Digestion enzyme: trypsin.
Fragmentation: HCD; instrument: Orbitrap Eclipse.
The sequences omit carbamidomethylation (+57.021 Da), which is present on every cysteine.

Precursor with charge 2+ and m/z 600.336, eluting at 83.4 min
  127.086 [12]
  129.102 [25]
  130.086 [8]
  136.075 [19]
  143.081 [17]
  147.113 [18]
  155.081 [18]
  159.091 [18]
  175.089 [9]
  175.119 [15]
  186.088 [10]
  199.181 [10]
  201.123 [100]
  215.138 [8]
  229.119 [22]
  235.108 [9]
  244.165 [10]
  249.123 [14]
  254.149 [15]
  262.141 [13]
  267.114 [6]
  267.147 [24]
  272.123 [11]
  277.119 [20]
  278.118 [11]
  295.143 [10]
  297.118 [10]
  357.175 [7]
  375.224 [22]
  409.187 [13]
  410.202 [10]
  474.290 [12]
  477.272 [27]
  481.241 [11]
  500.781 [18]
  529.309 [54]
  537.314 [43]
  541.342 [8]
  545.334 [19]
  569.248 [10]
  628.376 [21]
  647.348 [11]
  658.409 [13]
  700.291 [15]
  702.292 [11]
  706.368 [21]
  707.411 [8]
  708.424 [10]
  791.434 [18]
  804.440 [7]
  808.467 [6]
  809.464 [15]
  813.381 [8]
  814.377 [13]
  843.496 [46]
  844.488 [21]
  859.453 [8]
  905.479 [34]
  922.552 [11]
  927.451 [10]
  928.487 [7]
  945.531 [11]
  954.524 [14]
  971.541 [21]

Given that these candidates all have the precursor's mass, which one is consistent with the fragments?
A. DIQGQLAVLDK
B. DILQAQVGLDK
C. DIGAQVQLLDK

A, namely DIQGQLAVLDK.

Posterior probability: 0.98
Assignments: 147.113 = y1, 262.141 = y2, 375.224 = y3, 474.290 = y4, 545.334 = y5, 658.409 = y6, 843.496 = y8, 971.541 = y9, 229.119 = b2, 357.175 = b3, 129.102 = y1-H2O, 130.086 = y1-NH3, 954.524 = y9-NH3, 477.272 = y9-H2O^2+, 201.123 = a2